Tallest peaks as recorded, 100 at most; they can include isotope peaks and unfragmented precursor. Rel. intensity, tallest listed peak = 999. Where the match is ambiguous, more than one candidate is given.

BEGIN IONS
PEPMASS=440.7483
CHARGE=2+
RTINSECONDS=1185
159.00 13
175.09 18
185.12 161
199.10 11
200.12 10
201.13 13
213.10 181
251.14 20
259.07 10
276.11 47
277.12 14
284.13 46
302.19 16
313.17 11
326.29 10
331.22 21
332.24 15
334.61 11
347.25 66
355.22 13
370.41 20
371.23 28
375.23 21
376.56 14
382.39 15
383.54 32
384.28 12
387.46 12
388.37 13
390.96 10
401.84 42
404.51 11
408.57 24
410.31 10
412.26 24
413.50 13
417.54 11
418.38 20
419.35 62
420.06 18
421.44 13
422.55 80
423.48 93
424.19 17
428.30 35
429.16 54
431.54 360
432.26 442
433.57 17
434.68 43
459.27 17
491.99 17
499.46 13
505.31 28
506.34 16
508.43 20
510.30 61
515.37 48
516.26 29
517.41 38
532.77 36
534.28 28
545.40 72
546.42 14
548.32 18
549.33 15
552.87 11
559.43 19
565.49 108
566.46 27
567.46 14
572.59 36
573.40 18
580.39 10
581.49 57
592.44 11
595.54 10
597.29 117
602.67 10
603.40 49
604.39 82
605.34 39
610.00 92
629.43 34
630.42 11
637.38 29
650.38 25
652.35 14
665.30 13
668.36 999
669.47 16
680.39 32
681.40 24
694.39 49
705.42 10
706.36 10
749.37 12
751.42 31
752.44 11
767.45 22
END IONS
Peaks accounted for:
* 276.11 = y2 +TR
* 347.25 = y3 +A
* 510.30 = y4 +Y
* 597.29 = y5 +S
* 668.36 = y6 +A
* 767.45 = y7 +V
* 213.10 = b2 +LV
* 284.13 = b3 +A
* 371.23 = b4 +S
* 534.28 = b5 +Y
* 605.34 = b6 +A
* 650.38 = y6-18
* 185.12 = a2
* 431.54 = parent-18^2+
* 669.47 = y6 13C
Putative peptide: LVASYATR (confident)
Mods: none; Calculated mass: 879.4814 Da; Explained intensity: 46%; Backbone bonds with an ion: 6 of 7

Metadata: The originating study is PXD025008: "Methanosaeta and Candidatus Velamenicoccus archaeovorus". Sample conditions: run type: fraction series; organism: Methanosaeta and Candidatus Velamenicoccus archaeovorus (enrichment culture); material: cells; medium: methanogenic medium with limonene as carbon source; fraction: gel slice 10. Digestion enzyme: trypsin. Measured on LTQ Orbitrap Velos (CID). MS2 resolution: low (0.5 m/z tolerance).